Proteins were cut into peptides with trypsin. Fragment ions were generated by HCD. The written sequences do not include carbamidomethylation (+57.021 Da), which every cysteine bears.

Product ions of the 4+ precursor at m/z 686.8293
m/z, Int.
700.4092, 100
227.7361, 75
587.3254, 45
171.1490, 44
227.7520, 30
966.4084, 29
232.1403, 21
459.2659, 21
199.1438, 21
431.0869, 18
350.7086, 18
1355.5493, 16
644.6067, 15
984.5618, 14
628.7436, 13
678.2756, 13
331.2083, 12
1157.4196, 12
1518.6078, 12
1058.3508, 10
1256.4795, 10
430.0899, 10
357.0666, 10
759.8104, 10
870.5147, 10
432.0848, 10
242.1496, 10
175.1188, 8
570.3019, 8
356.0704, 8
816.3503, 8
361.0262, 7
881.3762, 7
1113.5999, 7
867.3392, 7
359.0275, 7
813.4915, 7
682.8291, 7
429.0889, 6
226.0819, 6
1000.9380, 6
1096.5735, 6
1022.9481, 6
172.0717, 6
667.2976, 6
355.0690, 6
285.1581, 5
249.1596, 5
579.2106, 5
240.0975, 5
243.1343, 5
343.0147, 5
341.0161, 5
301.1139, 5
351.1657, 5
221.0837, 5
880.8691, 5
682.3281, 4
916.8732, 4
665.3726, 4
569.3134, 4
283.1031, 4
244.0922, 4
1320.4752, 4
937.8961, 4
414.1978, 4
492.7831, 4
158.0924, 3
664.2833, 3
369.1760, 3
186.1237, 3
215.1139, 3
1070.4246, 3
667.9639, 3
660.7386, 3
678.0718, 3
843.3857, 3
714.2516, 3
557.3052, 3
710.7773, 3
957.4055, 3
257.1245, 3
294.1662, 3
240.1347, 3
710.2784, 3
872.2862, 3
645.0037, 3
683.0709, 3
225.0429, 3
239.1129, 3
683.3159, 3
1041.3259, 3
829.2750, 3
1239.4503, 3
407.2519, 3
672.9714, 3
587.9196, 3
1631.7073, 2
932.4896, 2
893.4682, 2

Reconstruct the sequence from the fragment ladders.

The precursor at m/z 686.8293, charge 4+, has a neutral mass of 2743.288 Da.

For the y series, read from the C-terminus and start from water plus a proton (19.018):
y1 175.1188: +156.1010 = R
y2 232.1403: +57.0215 = G
y3 331.2083: +99.0680 = V
y4 459.2659: +128.0576 = Q
y5 587.3254: +128.0595 = Q
y6 700.4092: +113.0838 = L/I
y7 813.4915: +113.0823 = L/I
y8 870.5147: +57.0232 = G
y9 984.5618: +114.0471 = N
y10 1113.5999: +129.0381 = E
Last y ion to MH+: 1630.70 = a gap, not read here

b ions, from the N-terminus, starting at a proton (1.007):
b2 199.1438: +198.1365 = tentatively V + V
b ion 1070.4246: +871.2808 = a gap, not read here
b ion 1256.4795: +186.0549 = maybe A + D, or E + G; order not shown
b ion 1355.5493: +99.0698 = V
b ion 1518.6078: +163.0585 = Y
b ion 1631.7073: +113.0995 = L/I

These steps get as far as {198.1365}{871.2808}{186.0549}VYLENGLLQQVGR, leaving the gaps open. L is written for L/I.

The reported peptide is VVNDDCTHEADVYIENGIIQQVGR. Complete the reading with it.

VV weighs 198.137, for the gap of 198.1365.
NDDC[+57.0215]THE weighs 871.277, for the gap of 871.2808.
AD weighs 186.064, for the gap of 186.0549.
The whole peptide comes to 2743.287 Da, against 2743.288 measured.

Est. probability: 0.99
Explained peaks:
158.0924 y_1-NH3
171.1490 a_2
172.0717 int NG
175.1188 y_1
199.1438 b_2
215.1139 y_2-NH3
226.0819 int EN-H2O
232.1403 y_2
239.1129 int TH
242.1496 int IQ
243.1343 int IE
244.0922 int EN
257.1245 int QQ
283.1031 int ENG-H2O
294.1662 y_5++
301.1139 int ENG
331.2083 y_3
350.7086 y_6++
407.2519 y_7++
414.1978 int IENG
459.2659 y_4
492.7831 y_9++
557.3052 y_10++
570.3019 y_5-NH3
587.3254 y_5
628.7436 b_11++
678.2756 b_12++
682.3281 precursor-H2O++++
700.4092 y_6
759.8104 b_13++
813.4915 y_7
816.3503 b_14++
870.5147 y_8
880.8691 b_15++
881.3762 b_15++ isotope
893.4682 y_16-H2O++
937.8961 b_16++
957.4055 b_17-H2O++
966.4084 b_17++
984.5618 y_9
1022.9481 b_18++
1070.4246 b_9
1096.5735 y_10-NH3
1113.5999 y_10
1239.4503 b_11-NH3
1256.4795 b_11
1355.5493 b_12
1518.6078 b_13
1631.7073 b_14